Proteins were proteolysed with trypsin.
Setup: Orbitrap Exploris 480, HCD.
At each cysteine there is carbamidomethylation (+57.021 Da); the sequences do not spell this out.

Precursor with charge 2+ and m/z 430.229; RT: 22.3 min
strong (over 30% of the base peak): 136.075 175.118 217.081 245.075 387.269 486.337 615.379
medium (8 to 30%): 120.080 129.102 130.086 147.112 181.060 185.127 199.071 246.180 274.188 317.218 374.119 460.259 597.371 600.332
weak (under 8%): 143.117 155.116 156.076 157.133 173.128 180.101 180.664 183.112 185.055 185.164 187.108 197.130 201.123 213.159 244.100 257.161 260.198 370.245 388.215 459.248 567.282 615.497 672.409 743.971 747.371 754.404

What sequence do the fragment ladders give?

Precursor (2+) at m/z 430.229: neutral mass 858.443 Da.

Start at 19.018 (water plus a proton) and follow the y series from the C-terminus:
y1 175.118: +156.100 = R
y2 274.188: +99.070 = V
y3 387.269: +113.081 = L/I
y4 486.337: +99.068 = V
y5 615.379: +129.042 = E
From the last y ion to the intact peptide (MH+): 244.07 = possibly D + E, or M(+15.99) + P (order not shown)

Here is the b series, read from the N-terminus and starting from a proton (1.007):
b2 245.075: +244.068 = possibly D + E (order not shown)
b3 374.119: +129.044 = E

So far the sequence reads (244.068 Da)EVLVR, with masses in place of the unread parts. Each L may be isoleucine.

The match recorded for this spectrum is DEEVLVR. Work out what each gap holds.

244.068: DE, 244.070 by calculation
Whole peptide: calculated 858.445 Da, measured 858.443.

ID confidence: 98%
What each peak is: 175.118 = y1 | 274.188 = y2 | 387.269 = y3 | 486.337 = y4 | 615.379 = y5 | 245.075 = b2 | 374.119 = b3 | 257.161 = y2-NH3 | 370.245 = y3-NH3 | 597.371 = y5-H2O | 217.081 = a2 | 185.164 = int(VL-CO) | 213.159 = int(VL)